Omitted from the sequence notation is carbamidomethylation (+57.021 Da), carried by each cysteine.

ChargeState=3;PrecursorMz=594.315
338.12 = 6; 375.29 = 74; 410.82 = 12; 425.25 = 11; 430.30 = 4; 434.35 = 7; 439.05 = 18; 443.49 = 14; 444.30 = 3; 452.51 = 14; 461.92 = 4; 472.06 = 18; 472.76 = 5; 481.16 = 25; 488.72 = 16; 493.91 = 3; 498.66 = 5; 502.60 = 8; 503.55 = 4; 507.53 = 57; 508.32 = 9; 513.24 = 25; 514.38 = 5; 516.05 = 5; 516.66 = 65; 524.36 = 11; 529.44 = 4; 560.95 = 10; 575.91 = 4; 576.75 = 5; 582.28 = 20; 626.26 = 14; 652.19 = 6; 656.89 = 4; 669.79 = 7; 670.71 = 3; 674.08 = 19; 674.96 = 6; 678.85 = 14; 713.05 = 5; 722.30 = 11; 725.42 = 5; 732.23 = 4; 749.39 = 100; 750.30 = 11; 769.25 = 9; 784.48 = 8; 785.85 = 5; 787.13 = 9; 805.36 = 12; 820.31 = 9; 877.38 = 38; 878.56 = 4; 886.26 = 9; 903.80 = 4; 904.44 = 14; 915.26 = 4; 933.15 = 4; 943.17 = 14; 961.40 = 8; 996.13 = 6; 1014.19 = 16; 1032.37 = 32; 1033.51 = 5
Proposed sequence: EFKVEATVGAPQVSYR [almost certain, 99%]
Calculated monoisotopic mass: 1779.9155 Da; Intensity explained: 56%; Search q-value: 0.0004; Protein's organism: Trichococcus patagoniensis; Stretches of unproven order: E1-T7, P11-Q12, Y15-R16
Peak assignments:
* 338.12 = y2
* 375.29 = y6^2+
* 410.82 = y7^2+
* 425.25 = y3
* 439.05 = y8^2+
* 481.16 = b9^2+
* 488.72 = y9^2+
* 516.66 = b10^2+
* 524.36 = y4
* 678.85 = b13^2+
* 722.30 = b14^2+
* 749.39 = y6
* 750.30 = y6 isotope
* 805.36 = b7
* 820.31 = y7
* 877.38 = y8
* 878.56 = y8 isotope
* 904.44 = b8
* 961.40 = b9
* 1032.37 = b10
* 1033.51 = b10 isotope

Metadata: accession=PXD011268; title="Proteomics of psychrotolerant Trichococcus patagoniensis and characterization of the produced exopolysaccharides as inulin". This one is from Trichococcus patagoniensis. Recorded for this sample: strain: DSM 18806T; material: cells; treatment: growth at 0 °C; extract: French press lysate, in-gel tryptic digest; fraction: gel slice b. The protein sample was treated with trypsin for digestion. The peptide ions were fragmented by CID; the mass spectrometer was LTQ Orbitrap. Fragment masses are of low resolution, good to about 0.5 m/z.